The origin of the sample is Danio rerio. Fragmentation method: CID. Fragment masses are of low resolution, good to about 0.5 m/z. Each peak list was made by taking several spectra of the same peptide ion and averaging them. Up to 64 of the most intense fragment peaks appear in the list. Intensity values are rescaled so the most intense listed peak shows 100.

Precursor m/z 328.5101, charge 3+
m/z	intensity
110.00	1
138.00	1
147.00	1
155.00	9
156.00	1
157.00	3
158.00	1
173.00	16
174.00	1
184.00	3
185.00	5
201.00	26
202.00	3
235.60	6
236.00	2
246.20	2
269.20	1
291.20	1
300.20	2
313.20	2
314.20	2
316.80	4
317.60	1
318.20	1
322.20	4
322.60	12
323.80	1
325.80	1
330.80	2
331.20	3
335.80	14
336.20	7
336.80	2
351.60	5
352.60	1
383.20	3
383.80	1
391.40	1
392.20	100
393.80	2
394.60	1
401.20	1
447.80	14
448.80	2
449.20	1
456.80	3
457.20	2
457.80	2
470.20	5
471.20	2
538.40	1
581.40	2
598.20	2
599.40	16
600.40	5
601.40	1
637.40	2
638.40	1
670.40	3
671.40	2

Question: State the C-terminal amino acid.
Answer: The residue is lysine (K).

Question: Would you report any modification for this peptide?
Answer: None.

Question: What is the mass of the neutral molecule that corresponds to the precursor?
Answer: Neutral mass: 982.508 Da; formula: (m/z − 1.00728) × 3.

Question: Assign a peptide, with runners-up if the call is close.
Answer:
- AELAESHVK, 99%

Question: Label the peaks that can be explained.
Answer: a2+ = 173.00, b2+ = 201.00, y4++ = 235.60, y2+ = 246.20, b3+ = 314.20, precursor-H2O+++ = 322.60, y6++ = 335.80, y3+ = 383.20, y7++ = 392.20, y8-H2O++ = 447.80, y8++ = 456.80, y4+ = 470.20, y4+ iso1 = 471.20, y5+ = 599.40, y5+ iso1 = 600.40, y6+ = 670.40

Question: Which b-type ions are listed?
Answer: b2 and b3.